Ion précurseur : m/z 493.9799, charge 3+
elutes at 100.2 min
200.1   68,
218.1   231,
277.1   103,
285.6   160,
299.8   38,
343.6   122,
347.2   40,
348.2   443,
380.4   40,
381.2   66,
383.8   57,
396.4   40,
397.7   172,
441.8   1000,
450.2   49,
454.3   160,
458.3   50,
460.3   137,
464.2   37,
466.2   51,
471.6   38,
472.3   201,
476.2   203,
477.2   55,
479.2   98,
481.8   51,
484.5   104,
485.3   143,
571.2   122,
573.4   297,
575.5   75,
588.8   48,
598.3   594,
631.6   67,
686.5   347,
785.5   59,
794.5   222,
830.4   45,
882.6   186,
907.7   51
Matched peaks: y(2) +AK (218.1), y(4) +EI (460.3), y(5) +L (573.4), y(6) +I (686.5), y(6)^2 (343.6), y(7) +V (785.5), y(8) +P (882.6), y(8)^2 (441.8), b(4) (485.3), b(5) +I (598.3), b(5)^2 (299.8), b(6)^2 +P (348.2), b(7) +V (794.5), b(7)^2 (397.7), b(8) +I (907.7), b(8)^2 (454.3), b(10)^2 +LE (575.5)
Shortlist:
1. [Carbamidomethyl]-GLRTIPVILEIAK (70%)
Observed mass: 1478.918 Da

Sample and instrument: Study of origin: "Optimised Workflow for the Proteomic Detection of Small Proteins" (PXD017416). The sample originates from Bacillus subtilis subsp. subtilis str. 168. Protease: trypsin. The method of fragmentation was CID. The fragment scans are low resolution (about ±0.5 m/z).